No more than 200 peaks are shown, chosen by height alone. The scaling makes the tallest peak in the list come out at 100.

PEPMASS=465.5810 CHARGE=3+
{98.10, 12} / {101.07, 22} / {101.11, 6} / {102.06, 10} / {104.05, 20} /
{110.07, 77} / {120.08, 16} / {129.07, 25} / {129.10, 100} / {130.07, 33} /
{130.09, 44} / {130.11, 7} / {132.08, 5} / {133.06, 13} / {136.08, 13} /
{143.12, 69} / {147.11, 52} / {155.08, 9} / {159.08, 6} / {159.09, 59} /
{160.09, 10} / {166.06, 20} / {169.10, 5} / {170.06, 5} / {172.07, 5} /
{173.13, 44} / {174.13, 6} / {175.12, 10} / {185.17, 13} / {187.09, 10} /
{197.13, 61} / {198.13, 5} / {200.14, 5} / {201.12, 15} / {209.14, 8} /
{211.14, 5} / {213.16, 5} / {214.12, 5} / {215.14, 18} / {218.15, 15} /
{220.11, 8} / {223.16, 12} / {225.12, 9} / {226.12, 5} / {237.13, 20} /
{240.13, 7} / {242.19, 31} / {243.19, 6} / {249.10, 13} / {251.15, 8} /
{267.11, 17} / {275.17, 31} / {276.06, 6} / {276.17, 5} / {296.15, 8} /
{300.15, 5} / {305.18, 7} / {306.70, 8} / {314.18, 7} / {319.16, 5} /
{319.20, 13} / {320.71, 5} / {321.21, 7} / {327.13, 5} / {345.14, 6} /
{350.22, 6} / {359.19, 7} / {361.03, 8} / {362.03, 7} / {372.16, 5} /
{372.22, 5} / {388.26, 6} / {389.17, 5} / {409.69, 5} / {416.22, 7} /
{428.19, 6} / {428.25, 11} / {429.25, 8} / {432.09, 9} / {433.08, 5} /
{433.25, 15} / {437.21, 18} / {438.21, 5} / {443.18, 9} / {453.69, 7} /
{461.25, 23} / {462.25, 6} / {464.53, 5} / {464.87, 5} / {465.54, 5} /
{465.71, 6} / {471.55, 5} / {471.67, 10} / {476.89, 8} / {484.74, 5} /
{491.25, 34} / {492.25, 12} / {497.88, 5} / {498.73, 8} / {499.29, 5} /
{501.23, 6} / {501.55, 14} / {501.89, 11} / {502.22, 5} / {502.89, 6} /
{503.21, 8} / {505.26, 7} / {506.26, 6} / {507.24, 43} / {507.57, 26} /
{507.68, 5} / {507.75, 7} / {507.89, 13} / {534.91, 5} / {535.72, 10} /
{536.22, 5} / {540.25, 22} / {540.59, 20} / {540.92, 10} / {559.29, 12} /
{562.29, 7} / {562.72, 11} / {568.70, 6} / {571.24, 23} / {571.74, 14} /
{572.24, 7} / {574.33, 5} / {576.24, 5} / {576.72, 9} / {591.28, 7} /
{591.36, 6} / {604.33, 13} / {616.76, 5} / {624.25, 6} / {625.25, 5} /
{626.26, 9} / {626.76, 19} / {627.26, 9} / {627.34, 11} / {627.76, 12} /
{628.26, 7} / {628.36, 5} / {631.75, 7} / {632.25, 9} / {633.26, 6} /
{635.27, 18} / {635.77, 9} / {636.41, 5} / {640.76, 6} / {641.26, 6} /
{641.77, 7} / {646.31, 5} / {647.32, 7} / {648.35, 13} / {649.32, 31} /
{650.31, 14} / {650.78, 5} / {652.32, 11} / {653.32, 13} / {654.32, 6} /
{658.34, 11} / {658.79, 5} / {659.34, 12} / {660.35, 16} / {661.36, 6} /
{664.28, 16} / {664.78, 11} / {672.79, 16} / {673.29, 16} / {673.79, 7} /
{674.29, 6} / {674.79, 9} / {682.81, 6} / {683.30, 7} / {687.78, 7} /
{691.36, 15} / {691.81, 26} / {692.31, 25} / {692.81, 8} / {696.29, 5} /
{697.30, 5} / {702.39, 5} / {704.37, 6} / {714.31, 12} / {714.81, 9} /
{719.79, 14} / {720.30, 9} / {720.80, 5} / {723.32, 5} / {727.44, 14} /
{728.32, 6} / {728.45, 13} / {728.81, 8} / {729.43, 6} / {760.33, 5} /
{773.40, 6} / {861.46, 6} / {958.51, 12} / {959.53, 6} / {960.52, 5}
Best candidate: [+57.0215]-IEHPGLSIGDTAK - 65%; IEH[+57.0215]PGLSIGDTAK - 10%; another sequence or form - 25%
The fragments leave the site open.
Neutral mass: 1393.721 Da
Annotation under the best match:
- y1-H2O, 129.10
- Imm-H, 110.07
- a1, 143.12
- y1, 147.11
- y1-NH3, 130.09
- y5, 491.25
- b3, 437.21
- y2, 218.15
- y2-NH3, 201.12
- y7, 691.36
- y6, 604.33
- y3, 319.20
- y10, 958.51
- y5 isotope, 492.25
- Imm-E, 102.06
- b5++, 296.15
- y4-H2O, 416.22
- b5, 591.28
- y1-H2O isotope, 130.11
- Imm-K, 101.11
- b7-H2O, 773.40
- b6, 704.37
- internal GDTA, 345.14
- y9, 861.46
- b2, 300.15
- b3 isotope, 438.21
- y2-H2O, 200.14

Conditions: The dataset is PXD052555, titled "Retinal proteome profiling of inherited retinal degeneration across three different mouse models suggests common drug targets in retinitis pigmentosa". The biological source of the sample is Mus musculus. Conditions of this sample: material: retina; genotype: wild type; health: healthy; time: postnatal day 38; setting: dark rearing to postnatal day 28, then cyclic light rearing for 9 days; sex: female. Cleavage enzyme: trypsin. Acquisition details: instrument Q Exactive, fragmentation HCD.